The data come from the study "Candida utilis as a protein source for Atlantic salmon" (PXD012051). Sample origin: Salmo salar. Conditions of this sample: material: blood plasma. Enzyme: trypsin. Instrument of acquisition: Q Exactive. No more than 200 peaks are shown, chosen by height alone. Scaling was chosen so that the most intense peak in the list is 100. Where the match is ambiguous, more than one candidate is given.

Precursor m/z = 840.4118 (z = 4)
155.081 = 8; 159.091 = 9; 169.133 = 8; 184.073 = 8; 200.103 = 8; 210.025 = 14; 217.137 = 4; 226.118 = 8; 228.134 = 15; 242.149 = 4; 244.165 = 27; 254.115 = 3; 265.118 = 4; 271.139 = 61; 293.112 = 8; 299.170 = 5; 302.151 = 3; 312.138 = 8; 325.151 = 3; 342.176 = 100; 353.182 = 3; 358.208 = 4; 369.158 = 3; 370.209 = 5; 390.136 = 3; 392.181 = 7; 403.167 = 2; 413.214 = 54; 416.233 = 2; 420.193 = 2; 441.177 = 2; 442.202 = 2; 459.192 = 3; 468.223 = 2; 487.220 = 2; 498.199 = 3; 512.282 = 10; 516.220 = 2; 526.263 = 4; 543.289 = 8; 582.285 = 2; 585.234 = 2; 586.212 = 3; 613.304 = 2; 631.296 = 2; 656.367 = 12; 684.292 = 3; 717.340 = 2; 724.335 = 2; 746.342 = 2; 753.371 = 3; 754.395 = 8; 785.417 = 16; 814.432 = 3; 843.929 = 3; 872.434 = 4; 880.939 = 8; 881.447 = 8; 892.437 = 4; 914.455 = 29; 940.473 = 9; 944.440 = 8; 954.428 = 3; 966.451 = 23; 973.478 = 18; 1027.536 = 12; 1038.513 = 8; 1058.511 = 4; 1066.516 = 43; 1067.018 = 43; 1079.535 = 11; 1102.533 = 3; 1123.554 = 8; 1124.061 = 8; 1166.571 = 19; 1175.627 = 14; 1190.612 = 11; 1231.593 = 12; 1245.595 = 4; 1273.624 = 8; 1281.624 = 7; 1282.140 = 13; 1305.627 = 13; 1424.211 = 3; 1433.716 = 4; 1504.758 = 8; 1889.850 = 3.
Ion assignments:
- b3, 342.18
- b2, 271.14
- b4, 413.21
- y20++ 13C, 1067.02
- y20++, 1066.52
- y8, 914.46
- y2, 244.17
- y22++, 1166.57
- y18++, 973.48
- y7, 785.42
- internal AVG, 228.13
- y11, 1305.63
- y9, 1027.54
- y6, 656.37
- y10, 1190.61
- b5, 512.28
- internal GP, 155.08
- y13, 1504.76
- y5, 543.29
- y16++ 13C, 881.45
- y16++, 880.94
- internal QA, 200.10
- y24++, 1281.62
- internal DYI, 392.18
- internal QAAV, 370.21
- internal LQG, 299.17
- y12, 1433.72
- y3, 358.21
- internal LQ, 242.15
- y16-NH3++, 872.43
- y5-NH3, 526.26
- b2-NH3, 254.12
- b3-NH3, 325.15
- y15-NH3++, 843.93
- internal PMTE, 459.19
Best match: [Carbamyl]-VQAAVGPMTESLGEGQGQAAKDYIEELQGNPK
Conf.: 90%
Competing matches: -
Chemical formula: C142H228N40O52S
Calculated mass: 3357.6147 Da
Protein: Apolipoprotein A-II (apoa2, A0A1S3N7Q2)
Stretches of unproven order: V1-Q2, G6-M8, T9-E10, S11-L12, G13-E14, G15-Q16, G17-A19, Q28-G29, P31-K32